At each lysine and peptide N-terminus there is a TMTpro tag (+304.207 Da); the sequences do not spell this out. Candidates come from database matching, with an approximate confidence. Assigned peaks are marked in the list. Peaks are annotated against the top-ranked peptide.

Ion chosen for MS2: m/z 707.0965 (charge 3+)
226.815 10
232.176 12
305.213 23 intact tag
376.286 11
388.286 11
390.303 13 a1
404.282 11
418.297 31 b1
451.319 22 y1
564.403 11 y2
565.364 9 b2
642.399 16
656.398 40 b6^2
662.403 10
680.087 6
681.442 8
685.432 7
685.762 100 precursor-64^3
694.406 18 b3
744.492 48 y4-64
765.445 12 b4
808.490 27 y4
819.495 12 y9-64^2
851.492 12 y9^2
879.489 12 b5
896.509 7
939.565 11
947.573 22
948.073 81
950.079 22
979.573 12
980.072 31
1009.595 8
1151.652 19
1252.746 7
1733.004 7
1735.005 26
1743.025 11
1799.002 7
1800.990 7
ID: IFEANKPM[+15.9949]LK
Confidence in the match: 99%
Modifications: oxidation on M8
Formula: C79[13C]21H166N16[15N]6O24S
Precursor error: -0.8 ppm
Explained intensity: 50%
Backbone bonds with an ion: 8 of 9
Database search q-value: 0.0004
Observed mass: 2118.268 Da
Order not fixed by the main ion series: P7-M8

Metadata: The protease here was trypsin. Mass spectrometer: Orbitrap Fusion Lumos.